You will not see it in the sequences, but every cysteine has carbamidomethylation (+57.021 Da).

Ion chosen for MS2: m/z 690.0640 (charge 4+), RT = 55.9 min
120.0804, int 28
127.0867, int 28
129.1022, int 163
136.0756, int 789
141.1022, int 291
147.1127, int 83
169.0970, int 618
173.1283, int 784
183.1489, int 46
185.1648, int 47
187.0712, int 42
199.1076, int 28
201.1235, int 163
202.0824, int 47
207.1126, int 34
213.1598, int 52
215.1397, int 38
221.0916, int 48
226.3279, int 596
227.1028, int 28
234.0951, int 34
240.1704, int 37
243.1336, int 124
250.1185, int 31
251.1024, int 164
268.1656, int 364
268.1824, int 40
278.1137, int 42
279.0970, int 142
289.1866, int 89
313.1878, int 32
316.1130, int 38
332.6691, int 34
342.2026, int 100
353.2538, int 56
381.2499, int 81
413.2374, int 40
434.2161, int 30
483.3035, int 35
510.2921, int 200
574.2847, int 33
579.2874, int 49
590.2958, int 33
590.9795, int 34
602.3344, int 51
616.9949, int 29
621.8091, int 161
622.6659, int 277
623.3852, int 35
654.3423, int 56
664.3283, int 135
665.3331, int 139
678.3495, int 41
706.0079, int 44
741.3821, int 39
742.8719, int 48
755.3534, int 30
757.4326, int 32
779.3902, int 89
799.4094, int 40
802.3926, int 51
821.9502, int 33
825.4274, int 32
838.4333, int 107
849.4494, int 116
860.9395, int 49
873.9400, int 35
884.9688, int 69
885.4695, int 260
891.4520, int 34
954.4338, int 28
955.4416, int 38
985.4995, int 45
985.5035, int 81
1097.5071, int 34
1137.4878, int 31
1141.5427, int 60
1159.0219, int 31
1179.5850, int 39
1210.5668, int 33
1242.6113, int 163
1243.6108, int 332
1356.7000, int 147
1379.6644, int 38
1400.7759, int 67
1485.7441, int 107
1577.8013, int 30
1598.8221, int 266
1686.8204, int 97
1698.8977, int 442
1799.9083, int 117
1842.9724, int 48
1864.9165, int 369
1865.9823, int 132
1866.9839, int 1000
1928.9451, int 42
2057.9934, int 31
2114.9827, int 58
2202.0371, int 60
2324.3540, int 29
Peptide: YDYNSGEELESYKGHFGPIHCVR (0.98)
Modified residues: only the fixed ones
Chemical formula: C122H173N33O39S
Error: -0.7 ppm
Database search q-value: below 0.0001
From protein: Serine-threonine kinase receptor-associated protein (Strap, Q5XIG8)
Position in protein: 250-272
Protein's organism: Rattus norvegicus
Measured neutral mass: 2756.227 Da
What each peak is: 434.2161 is y3; 838.4333 is y7; 985.5035 is y8; 1179.5850 is y10; 590.2958 is y10++; 654.3423 is y11++; 779.3902 is y13++; 1686.8204 is y14; 1799.9083 is y15; 1928.9451 is y16; 2057.9934 is y17; 2202.0371 is y19; 279.0970 is b2; 891.4520 is y15-H2O++; 251.1024 is a2; 120.0804 is immonium F; 136.0756 is immonium Y

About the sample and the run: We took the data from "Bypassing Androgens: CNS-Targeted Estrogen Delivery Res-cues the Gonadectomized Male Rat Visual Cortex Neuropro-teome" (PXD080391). Sample origin: Rattus norvegicus. Conditions of this sample: strain: Brown Norway; material: visual cortex. Digestion enzyme: trypsin. The instrument was Orbitrap Exploris 480.